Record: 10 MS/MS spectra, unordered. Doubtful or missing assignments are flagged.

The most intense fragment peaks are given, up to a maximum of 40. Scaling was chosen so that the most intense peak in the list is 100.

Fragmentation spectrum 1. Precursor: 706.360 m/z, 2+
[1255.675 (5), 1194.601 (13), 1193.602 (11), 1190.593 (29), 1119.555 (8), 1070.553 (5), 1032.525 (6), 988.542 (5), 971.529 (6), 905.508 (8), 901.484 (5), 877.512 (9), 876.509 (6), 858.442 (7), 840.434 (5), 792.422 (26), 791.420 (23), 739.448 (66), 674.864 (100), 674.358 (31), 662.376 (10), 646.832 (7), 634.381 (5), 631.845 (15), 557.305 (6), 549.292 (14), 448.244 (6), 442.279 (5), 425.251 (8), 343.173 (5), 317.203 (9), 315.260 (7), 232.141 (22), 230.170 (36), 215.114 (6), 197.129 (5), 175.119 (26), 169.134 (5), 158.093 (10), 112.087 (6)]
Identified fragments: 175.119 = y1 +R, 232.141 = y2 +G, 317.203 = b1 +(tmt)-S, 448.244 = b2 +M, 549.292 = b3 +T, 662.376 = b4 +I, 791.420 = b5 +E, 158.093 = y1-NH3, 215.114 = y2-NH3, 343.173 = y3-H2O, 557.305 = y5-CH4SO, 634.381 = a4, 674.358 = precursor-CH4SO++, 112.087 = imm R-NH3, 230.170 = tag ion
Peptide call: (tmt)-SMTIEIM(ox)EGR
Certainty: secure
Modifications: a TMT 6/10/11-plex tag on the N-terminus and oxidation on M7; Calculated monoisotopic mass: 1410.7050 Da; Backbone bonds with an ion: 7 of 9

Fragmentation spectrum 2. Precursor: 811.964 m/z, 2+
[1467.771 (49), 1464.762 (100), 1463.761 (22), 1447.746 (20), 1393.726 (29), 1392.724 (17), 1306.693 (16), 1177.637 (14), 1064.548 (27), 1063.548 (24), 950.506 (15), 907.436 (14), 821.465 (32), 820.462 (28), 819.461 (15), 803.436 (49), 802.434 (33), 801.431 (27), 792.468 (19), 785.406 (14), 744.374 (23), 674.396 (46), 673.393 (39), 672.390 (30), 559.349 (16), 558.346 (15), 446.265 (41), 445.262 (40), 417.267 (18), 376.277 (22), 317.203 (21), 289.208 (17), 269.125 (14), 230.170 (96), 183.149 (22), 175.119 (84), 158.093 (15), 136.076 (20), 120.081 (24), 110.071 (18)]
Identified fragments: 376.277 = y1 +K(tmt), 744.374 = b5, 907.436 = b6 +Y, 803.436 = precursor-NH3++, 136.076 = imm Y, 230.170 = tag ion
Peptide call: (tmt)-GNDIDYIQVK(tmt)
Certainty: uncertain
Other possibilities: (tmt)-SEQRVK(tmt)M(ox)NR with an M+1 precursor (outside chance)

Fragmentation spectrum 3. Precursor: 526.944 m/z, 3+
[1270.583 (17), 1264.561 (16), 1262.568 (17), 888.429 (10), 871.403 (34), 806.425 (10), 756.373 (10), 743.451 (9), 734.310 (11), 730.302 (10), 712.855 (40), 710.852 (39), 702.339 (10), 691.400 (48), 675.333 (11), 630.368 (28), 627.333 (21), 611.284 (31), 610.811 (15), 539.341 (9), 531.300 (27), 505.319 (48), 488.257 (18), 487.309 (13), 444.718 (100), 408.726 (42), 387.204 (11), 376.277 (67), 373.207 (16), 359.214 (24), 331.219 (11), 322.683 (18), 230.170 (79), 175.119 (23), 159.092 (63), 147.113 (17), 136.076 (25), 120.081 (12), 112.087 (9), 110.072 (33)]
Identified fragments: 376.277 = y1 +K(tmt), 505.319 = y2 +E, 691.400 = y3 +W, 806.425 = y4 +D, 610.811 = y7++ +ERE, 359.214 = b1 +(tmt)-E, 488.257 = b2 +E, 322.683 = b3++ +R, 387.204 = b4++ +E, 888.429 = b5 +D, 444.718 = b5++, 487.309 = y2-H2O, 627.333 = b3-NH3, 756.373 = b4-NH3, 871.403 = b5-NH3, 331.219 = a1, 112.087 = imm R-NH3, 159.092 = imm W, 230.170 = tag ion
Peptide call: (tmt)-EEREDWEK(tmt)
Certainty: secure
Modifications: a TMT 6/10/11-plex tag on the N-terminus and a TMT 6/10/11-plex tag on K8; Calculated monoisotopic mass: 1577.8091 Da; Backbone bonds with an ion: 7 of 7

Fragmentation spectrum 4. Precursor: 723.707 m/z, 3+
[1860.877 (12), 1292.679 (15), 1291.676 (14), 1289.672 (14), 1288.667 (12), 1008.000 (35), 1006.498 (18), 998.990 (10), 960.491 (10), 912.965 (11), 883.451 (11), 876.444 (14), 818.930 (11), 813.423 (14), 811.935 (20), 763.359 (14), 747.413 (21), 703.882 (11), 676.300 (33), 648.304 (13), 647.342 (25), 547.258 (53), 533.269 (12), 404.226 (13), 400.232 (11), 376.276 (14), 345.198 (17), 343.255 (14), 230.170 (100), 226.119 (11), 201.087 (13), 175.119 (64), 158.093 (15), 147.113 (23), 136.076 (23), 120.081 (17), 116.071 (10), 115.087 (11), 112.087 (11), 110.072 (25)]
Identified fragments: 175.119 = y1 +R, 404.226 = y3 +QT, 533.269 = y4 +E, 763.359 = y6 +TE, 876.444 = y7 +L, 747.413 = y10++ +PYK(tmt), 811.935 = y11++ +E, 912.965 = y13++ +SD, 345.198 = b1 +(tmt)-D, 547.258 = b3 +SD, 676.300 = b4 +E, 647.342 = b7++ +PYK(tmt), 703.882 = b8++ +L, 818.930 = b10++ +TE, 883.451 = b11++ +E, 158.093 = y1-NH3, 648.304 = a4, 112.087 = imm R-NH3, 136.076 = imm Y, 230.170 = tag ion
Peptide call: (tmt)-DSDEPYK(tmt)LTEEQTR
Certainty: secure
Modifications: a TMT 6/10/11-plex tag on the N-terminus and a TMT 6/10/11-plex tag on K7; Calculated monoisotopic mass: 2168.1003 Da; Backbone bonds with an ion: 8 of 13

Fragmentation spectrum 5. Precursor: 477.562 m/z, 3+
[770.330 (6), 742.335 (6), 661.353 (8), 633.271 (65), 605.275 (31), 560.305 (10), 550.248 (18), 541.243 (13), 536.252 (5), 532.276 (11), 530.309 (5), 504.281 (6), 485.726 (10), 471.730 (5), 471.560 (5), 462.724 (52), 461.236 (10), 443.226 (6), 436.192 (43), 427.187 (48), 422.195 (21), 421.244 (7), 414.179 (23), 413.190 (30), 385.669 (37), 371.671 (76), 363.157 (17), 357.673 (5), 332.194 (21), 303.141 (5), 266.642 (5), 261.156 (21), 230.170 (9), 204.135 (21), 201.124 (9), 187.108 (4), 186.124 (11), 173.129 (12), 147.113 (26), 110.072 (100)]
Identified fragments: 436.192 = y3 +NM(ox)R, 550.248 = y4 +N, 560.305 = b3 +(tmt)-C(cam)VA, 427.187 = y7-H2O++, 471.560 = precursor-H2O+++, 230.170 = tag ion
Peptide call: (tmt)-C(cam)VAYTGNNM(ox)R
Certainty: probable
Modifications: a TMT 6/10/11-plex tag on the N-terminus, carbamidomethylation on C1 and oxidation on M9; Calculated monoisotopic mass: 1429.6645 Da; Backbone bonds with an ion: 3 of 9

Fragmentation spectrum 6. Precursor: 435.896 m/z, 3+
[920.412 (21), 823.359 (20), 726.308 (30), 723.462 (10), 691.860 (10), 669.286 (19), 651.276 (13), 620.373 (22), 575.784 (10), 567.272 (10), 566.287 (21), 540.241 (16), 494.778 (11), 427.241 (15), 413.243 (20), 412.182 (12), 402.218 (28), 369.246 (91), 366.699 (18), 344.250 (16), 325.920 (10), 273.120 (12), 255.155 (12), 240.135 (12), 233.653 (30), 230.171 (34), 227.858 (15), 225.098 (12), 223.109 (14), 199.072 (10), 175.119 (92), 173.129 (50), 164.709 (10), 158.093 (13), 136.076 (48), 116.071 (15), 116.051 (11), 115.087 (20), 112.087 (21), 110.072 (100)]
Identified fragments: 175.119 = y1 +R, 540.241 = y4 +SYD, 669.286 = y5 +E, 726.308 = y6 +G, 823.359 = y7 +P, 412.182 = y7++, 920.412 = y8 +P, 427.241 = b6++, 566.287 = b8++ +YD, 158.093 = y1-NH3, 273.120 = y2-NH3, 651.276 = y5-H2O, 233.653 = b2-NH3++, 620.373 = b4-NH3, 112.087 = imm R-NH3, 136.076 = imm Y, 230.171 = tag ion
Peptide call: (tmt)-RPPGESYDR
Certainty: secure
Modifications: a TMT 6/10/11-plex tag on the N-terminus; Calculated monoisotopic mass: 1304.6676 Da; Backbone bonds with an ion: 7 of 8

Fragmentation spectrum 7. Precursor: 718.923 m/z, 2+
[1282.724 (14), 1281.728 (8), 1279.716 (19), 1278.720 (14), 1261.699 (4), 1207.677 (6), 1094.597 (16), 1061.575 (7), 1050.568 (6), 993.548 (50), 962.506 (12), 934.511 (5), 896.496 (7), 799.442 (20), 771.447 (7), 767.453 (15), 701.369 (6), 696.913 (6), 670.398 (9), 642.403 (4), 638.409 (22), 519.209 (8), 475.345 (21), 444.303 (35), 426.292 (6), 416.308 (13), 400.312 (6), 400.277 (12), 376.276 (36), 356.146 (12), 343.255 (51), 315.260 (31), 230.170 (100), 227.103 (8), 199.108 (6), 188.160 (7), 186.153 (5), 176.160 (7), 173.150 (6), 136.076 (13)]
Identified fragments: 376.276 = y1 +K(tmt), 475.345 = y2 +V, 638.409 = y3 +Y, 767.453 = y4 +E, 896.496 = y5 +E, 993.548 = y6 +P, 1094.597 = y7 +T, 343.255 = b1 +(tmt)-L, 444.303 = b2 +T, 670.398 = b4 +PE, 799.442 = b5 +E, 962.506 = b6 +Y, 1061.575 = b7 +V, 426.292 = b2-H2O, 315.260 = a1, 416.308 = a2, 642.403 = a4, 771.447 = a5, 934.511 = a6, 199.108 = internal-TP, 227.103 = internal-PE, 356.146 = internal-PEE, 519.209 = internal-PEEY, 136.076 = imm Y, 230.170 = tag ion
Peptide call: (tmt)-LTPEEYVK(tmt)
Certainty: secure
Modifications: a TMT 6/10/11-plex tag on the N-terminus and a TMT 6/10/11-plex tag on K8; Calculated monoisotopic mass: 1435.8328 Da; Backbone bonds with an ion: 7 of 7

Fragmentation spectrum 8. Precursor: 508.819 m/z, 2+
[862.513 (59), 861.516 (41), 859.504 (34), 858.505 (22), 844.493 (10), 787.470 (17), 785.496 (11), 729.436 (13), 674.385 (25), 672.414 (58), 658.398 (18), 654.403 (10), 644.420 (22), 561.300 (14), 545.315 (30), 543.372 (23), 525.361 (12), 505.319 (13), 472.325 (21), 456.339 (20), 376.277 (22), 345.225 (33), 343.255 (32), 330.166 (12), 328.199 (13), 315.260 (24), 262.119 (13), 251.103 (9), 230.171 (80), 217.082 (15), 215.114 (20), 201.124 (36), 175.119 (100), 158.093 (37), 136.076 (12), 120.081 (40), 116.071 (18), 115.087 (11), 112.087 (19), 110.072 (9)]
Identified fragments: 175.119 = y1 +R, 345.225 = y3 +LG, 561.300 = y5 +SE, 674.385 = y6 +I, 343.255 = b1 +(tmt)-L, 456.339 = b2 +I, 543.372 = b3 +S, 672.414 = b4 +E, 785.496 = b5 +L, 158.093 = y1-NH3, 215.114 = y2-NH3, 328.199 = y3-NH3, 525.361 = b3-H2O, 654.403 = b4-H2O, 315.260 = a1, 644.420 = a4, 201.124 = internal-IS, 217.082 = internal-SE, 330.166 = internal-ISE, 112.087 = imm R-NH3, 230.171 = tag ion
Peptide call: (tmt)-LISELGR
Certainty: secure
Modifications: a TMT 6/10/11-plex tag on the N-terminus; Calculated monoisotopic mass: 1015.6229 Da; Backbone bonds with an ion: 6 of 6

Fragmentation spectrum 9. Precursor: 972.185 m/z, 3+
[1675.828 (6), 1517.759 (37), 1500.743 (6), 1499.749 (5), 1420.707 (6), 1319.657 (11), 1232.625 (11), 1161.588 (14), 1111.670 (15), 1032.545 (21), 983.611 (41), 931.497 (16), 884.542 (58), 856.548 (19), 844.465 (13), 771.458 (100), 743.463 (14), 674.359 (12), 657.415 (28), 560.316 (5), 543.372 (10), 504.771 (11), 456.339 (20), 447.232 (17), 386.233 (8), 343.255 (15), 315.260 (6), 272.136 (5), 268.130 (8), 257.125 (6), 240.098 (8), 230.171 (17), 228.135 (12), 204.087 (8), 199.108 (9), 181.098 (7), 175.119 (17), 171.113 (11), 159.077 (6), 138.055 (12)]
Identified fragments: 175.119 = y1 +R, 447.232 = y4 +SAN, 560.316 = y5 +I, 674.359 = y6 +N, 844.465 = y8 +GI, 931.497 = y9 +S, 1032.545 = y10 +T, 1161.588 = y11 +E, 1232.625 = y12 +A, 1319.657 = y13 +S, 1420.707 = y14 +T, 1517.759 = y15 +P, 1675.828 = y17 +GT, 343.255 = b1 +(tmt)-L, 456.339 = b2 +L, 543.372 = b3 +S, 657.415 = b4 +N, 771.458 = b5 +N, 884.542 = b6 +I, 983.611 = b7 +V, 1111.670 = b8 +Q, 272.136 = y2-NH3, 1499.749 = y15-H2O, 1500.743 = y15-NH3, 315.260 = a1, 743.463 = a5, 856.548 = a6, 159.077 = internal-GT, 171.113 = internal-GI, 181.098 = internal-TP-H2O, 199.108 = internal-TP, 228.135 = internal-NI, 257.125 = internal-QQ, 230.171 = tag ion
Peptide call: (tmt)-LLSNNIVQQGTPTSAETSGINISANR
Certainty: secure
Modifications: a TMT 6/10/11-plex tag on the N-terminus; Calculated monoisotopic mass: 2913.5359 Da; Backbone bonds with an ion: 21 of 25

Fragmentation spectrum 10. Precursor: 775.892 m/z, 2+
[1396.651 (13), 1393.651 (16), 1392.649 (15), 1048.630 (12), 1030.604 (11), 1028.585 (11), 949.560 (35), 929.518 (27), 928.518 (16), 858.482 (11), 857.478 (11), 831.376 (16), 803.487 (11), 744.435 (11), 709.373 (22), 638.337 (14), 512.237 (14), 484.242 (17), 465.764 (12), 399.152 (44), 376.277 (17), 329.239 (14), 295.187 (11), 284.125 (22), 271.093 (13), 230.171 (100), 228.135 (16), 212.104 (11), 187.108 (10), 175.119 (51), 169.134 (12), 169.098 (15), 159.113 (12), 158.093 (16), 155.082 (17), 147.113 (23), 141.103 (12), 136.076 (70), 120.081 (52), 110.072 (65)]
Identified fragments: 175.119 = y1 +R, 638.337 = b4, 709.373 = b5 +A, 158.093 = y1-NH3, 228.135 = internal-AVG, 120.081 = imm F, 136.076 = imm Y, 230.171 = tag ion
Peptide call: (tmt)-SSSFAVGSFNYR
Certainty: probable
Modifications: a TMT 6/10/11-plex tag on the N-terminus; Calculated monoisotopic mass: 1549.7728 Da; Backbone bonds with an ion: 3 of 11

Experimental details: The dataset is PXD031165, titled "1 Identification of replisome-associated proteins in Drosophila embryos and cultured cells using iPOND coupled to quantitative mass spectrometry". The sample under study is from Drosophila melanogaster. Enzyme used for proteolysis: trypsin. Fragmentation mode: HCD.